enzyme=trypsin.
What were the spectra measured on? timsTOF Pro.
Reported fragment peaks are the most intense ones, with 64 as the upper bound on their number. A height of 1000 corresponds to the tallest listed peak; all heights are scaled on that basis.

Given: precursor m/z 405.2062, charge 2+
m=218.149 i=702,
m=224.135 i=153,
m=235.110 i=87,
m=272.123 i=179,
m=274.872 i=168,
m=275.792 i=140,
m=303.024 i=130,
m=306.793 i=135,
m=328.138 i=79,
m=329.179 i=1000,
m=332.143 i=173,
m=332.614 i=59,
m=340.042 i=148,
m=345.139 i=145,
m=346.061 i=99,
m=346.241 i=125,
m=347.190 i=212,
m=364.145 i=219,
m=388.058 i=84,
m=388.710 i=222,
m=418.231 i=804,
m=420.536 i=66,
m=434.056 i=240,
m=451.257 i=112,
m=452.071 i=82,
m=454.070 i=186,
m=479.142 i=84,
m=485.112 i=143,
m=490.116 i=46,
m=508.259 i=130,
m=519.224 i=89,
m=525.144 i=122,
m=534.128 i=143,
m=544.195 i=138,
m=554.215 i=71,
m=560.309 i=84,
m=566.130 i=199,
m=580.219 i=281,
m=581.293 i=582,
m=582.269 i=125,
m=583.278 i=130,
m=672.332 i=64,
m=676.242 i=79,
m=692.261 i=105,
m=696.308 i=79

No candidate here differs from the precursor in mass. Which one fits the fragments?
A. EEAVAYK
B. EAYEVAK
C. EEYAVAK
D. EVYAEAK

Option D, EVYAEAK.

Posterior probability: 95%
Matched peaks: 218.149 -> y2 +AK, 347.190 -> y3 +E, 418.231 -> y4 +A, 581.293 -> y5 +Y, 329.179 -> y3-H2O, 272.123 -> int AEA